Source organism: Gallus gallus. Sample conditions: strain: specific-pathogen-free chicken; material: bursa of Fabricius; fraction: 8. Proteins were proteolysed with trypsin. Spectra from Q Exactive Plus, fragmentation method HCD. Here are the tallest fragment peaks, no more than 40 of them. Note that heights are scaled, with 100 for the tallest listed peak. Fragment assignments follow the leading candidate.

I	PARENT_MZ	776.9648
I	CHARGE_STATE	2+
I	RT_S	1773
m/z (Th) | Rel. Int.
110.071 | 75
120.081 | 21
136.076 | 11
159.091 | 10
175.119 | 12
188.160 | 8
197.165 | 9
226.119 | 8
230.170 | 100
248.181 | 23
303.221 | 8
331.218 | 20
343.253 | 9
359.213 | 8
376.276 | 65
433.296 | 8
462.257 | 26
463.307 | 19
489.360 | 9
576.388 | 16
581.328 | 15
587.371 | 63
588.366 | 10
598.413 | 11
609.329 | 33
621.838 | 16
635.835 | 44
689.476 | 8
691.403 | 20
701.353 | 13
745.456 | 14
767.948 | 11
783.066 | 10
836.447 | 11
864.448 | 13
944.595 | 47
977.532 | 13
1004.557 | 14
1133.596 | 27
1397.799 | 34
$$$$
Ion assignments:
y1 376.276
y2 463.307
y3 576.388
y4 689.476
y7 944.595
b1 331.218
b2 462.257
b3 609.329
b6 864.448
b7 977.532
a1 303.221
a3 581.328
a6 836.447
imm F 120.081
intact tag 230.170
Hits:
1. [TMT6plex]-TMFPSAIISK[TMT6plex]	firm
Monoisotopic mass: 1551.9100 Da